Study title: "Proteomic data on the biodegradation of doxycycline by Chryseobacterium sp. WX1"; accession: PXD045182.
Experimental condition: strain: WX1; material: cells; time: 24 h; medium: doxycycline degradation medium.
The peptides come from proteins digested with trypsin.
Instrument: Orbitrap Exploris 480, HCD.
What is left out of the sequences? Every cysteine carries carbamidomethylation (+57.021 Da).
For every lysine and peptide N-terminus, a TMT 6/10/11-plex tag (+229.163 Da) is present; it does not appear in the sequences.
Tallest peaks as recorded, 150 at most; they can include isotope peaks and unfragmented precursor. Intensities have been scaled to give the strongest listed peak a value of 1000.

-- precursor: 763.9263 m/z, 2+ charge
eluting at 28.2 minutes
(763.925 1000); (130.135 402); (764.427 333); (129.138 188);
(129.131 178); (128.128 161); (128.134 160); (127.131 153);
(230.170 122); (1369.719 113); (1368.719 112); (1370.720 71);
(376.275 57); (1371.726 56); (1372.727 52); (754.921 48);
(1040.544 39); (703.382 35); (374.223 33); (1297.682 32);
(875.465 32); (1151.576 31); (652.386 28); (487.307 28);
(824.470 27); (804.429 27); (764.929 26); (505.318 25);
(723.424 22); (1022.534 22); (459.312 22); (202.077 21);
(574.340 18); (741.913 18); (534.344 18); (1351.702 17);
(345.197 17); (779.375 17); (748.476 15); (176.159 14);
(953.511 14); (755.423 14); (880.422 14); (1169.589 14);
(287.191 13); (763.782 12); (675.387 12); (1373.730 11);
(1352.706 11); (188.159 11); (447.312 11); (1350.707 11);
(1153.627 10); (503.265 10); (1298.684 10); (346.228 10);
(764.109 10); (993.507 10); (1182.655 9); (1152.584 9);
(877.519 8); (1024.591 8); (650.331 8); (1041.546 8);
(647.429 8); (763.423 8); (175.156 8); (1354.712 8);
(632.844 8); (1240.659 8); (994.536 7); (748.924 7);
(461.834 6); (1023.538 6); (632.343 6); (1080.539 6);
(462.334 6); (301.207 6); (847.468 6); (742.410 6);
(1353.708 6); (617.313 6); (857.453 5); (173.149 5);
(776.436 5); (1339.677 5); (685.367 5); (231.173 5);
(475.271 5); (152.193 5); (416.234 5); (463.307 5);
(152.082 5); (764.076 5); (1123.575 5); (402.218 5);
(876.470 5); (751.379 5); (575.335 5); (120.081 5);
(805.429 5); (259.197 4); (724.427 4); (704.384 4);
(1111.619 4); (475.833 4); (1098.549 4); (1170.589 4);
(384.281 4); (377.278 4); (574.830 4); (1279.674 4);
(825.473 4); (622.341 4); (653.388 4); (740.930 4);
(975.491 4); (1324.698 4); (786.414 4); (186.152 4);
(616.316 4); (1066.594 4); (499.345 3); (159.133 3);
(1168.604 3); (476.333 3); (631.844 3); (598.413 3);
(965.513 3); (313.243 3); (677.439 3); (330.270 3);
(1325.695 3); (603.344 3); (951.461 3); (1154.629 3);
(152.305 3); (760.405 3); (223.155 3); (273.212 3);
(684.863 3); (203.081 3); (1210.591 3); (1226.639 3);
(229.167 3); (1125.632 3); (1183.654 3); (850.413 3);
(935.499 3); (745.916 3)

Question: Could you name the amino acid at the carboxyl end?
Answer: Residue: lysine (K).

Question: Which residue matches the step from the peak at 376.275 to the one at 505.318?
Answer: A residue mass of 129.043, that of glutamate (E), matches the observed gap of 129.043.

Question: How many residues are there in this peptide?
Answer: 10 residues long.

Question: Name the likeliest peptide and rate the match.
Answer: GSISETAFEK [high]

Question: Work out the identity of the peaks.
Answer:
- 763.925: parent^2
- 130.135: reporter
- 764.427: parent^2 isotope
- 129.138: reporter
- 129.131: reporter
- 128.128: reporter
- 128.134: reporter
- 127.131: reporter
- 230.170: intact tag
- 376.275: y1
- 754.921: parent-H2O^2
- 1040.544: y7
- 703.382: b5
- 374.223: b2
- 875.465: b7
- 1151.576: b9
- 652.386: y3
- 487.307: b3
- 824.470: y5
- 804.429: b6
- 764.929: parent^2 2nd isotope
- 505.318: y2
- 723.424: y4
- 1022.534: b8
- 459.312: a3
- 574.340: b4
- 953.511: y6
- 755.423: parent-H2O^2 isotope
- 287.191: b1
- 675.387: a5
- 1153.627: y8
- 346.228: a2
- 1152.584: b9 isotope
- 1041.546: y7 isotope
- 1240.659: y9
- 994.536: a8
- 1023.538: b8 isotope
- 847.468: a7
- 857.453: b7-H2O
- 776.436: a6
- 685.367: b5-H2O
- 231.173: intact tag isotope
- 1123.575: a9
- 876.470: b7 isotope
- 120.081: Imm-F
- 805.429: b6 isotope
- 259.197: a1
- 724.427: y4 isotope
- 704.384: b5 isotope
- 377.278: y1 isotope
- 825.473: y5 isotope
- 653.388: y3 isotope
- 786.414: b6-H2O
- 1154.629: y8 isotope
- 935.499: y6-H2O

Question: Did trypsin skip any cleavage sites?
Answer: No.